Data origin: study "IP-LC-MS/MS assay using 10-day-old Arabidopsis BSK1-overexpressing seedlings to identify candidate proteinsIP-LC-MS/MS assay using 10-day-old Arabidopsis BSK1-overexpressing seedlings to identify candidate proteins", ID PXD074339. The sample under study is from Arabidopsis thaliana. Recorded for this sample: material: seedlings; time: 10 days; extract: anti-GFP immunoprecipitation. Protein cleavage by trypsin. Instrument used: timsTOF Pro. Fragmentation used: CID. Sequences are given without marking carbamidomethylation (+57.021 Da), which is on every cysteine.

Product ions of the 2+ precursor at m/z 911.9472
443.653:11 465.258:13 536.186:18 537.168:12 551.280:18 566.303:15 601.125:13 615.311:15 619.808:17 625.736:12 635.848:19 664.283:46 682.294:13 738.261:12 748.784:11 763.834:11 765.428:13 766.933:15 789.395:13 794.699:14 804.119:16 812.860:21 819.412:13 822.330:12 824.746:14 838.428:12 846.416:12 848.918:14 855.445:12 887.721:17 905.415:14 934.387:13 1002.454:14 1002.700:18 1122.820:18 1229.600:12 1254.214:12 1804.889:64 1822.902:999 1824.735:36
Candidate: HLVDEPQNLIKQNCD - 80%
Annotation: y(4)+ at 536.186 | y(5)+ at 664.283 | y(10)++ at 615.311 | b(7)+ at 819.412 | b(11)-NH3++ at 635.848 | parent+ at 1822.902